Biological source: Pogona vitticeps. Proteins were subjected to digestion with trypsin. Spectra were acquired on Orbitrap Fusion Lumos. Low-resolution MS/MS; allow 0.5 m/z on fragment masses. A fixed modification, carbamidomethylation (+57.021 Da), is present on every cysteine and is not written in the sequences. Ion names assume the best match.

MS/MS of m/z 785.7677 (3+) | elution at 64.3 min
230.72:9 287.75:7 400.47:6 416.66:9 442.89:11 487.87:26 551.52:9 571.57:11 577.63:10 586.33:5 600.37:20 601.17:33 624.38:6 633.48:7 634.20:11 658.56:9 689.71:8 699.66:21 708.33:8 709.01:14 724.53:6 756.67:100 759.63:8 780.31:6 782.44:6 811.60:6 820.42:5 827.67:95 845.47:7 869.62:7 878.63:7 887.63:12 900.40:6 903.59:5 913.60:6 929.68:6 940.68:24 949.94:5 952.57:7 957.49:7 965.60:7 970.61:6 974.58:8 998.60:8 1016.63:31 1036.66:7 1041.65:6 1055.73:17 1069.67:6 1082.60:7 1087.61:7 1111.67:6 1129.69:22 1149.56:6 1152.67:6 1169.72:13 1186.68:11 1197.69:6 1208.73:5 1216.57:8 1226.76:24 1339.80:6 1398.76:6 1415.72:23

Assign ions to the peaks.
416.66 -> y3+; 571.57 -> b5+; 600.37 -> y5+; 658.56 -> b6+; 699.66 -> y6+ or b13-H2O++; 708.33 -> b13++; 756.67 -> y7+; 759.63 -> b7+; 827.67 -> y8+; 878.63 -> b17++; 887.63 -> b8+; 940.68 -> y9+; 970.61 -> b19++; 998.60 -> b9-H2O+; 1016.63 -> b9+; 1055.73 -> y10+; 1111.67 -> b10-H2O+; 1129.69 -> b10+; 1169.72 -> y11+; 1186.68 -> b11+; 1208.73 -> y12-H2O+; 1226.76 -> y12+; 1339.80 -> y13+; 1398.76 -> b13-NH3+; 1415.72 -> b13+

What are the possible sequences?
TKVIESTQELGNDLAGVIALQR, 0.99